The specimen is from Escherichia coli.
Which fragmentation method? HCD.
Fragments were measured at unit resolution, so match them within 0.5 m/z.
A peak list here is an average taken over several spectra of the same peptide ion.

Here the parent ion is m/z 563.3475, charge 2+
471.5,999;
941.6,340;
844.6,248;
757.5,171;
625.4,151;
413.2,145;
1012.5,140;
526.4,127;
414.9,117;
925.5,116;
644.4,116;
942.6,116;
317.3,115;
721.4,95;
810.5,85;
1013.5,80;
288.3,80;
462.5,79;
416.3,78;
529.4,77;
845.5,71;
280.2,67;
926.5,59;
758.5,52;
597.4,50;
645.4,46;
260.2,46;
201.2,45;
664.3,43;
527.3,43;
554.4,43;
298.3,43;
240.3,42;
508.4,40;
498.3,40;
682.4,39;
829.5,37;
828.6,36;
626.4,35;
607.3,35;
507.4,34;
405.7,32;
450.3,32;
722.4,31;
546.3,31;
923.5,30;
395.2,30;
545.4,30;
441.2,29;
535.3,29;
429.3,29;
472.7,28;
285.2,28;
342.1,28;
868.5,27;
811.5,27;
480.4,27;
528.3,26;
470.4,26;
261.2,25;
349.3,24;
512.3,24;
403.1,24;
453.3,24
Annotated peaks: y2 +KI 260.2 | y3 +G 317.3 | y4 +V 416.3 | y5 +L 529.4 | y6 +D 644.4 | y7 +L 757.5 | y8 +S 844.6 | y9 +P 941.6 | y9²⁺ 471.5 | y10 +A 1012.5 | b6 597.4 | y9-H2O 923.5 | a7 682.4 | y6 13C 645.4 | y7 13C 758.5 | y8 13C 845.5 | y9 13C 942.6 | y10 13C 1013.5
Candidate sequences: {"LAPSLDLVGKI": 0.99}
Elemental formula: C52H92N12O15
Calculated monoisotopic mass: 1124.6805 Da
Matched intensity: 56%
Bond coverage: 9 of 10
Order not fixed by the main ion series: K10-I11